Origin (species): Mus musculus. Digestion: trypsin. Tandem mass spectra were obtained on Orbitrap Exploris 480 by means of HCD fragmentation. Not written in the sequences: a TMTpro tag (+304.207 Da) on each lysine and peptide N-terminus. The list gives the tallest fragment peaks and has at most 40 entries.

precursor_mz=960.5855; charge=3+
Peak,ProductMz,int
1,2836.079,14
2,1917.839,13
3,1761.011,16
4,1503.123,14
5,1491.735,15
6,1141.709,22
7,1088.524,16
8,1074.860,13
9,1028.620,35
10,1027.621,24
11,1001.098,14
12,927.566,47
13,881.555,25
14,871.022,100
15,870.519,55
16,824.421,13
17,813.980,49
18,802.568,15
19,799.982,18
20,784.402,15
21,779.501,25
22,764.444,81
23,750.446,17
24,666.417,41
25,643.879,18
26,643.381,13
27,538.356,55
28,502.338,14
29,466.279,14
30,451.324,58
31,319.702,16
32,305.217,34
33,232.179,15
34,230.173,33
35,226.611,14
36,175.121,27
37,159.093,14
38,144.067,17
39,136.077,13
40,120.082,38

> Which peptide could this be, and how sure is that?
FTEKGNLEVLLFTIQSK
Conf.: confident, 99%

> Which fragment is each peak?
Imm-F	120.082
tag ion	305.217
y1	451.324
y2	538.356
b6++	643.381
b6++ 13C	643.879
y3	666.417
b8++	764.444
y4	779.501
b9++	813.980
b10++	870.519
b10++ 13C	871.022
y6	1027.621